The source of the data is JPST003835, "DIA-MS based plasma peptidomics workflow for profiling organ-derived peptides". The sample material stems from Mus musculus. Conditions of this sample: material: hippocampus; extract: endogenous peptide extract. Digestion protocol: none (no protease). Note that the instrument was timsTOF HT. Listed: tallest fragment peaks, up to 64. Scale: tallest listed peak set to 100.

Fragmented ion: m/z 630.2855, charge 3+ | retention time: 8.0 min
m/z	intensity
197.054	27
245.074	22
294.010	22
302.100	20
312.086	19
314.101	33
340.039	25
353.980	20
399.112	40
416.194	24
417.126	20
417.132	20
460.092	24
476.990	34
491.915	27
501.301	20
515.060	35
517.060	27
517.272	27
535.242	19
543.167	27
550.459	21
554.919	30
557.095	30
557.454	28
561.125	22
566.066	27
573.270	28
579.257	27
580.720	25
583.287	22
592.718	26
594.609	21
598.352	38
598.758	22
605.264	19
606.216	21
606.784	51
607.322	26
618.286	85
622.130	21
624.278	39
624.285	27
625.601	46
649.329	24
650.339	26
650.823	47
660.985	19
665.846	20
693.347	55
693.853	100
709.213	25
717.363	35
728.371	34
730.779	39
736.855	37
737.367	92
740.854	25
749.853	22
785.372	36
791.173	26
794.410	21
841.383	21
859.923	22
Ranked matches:
  GDEDSGDSDTSPKPSPKVA | high, 90%
Modified residues: none; Precursor neutral mass: 1887.835 Da
Ion assignments: 302.100 (b3) | 399.112 (b4-18) | 417.126 (b4) | 501.301 (y5) | 543.167 (b6-18) | 598.352 (y6) | 607.322 (y12^2+) | 624.278 (p-18^3+) | 693.347 (y14^2+) | 736.855 (y15^2+) | 785.372 (y16-18^2+)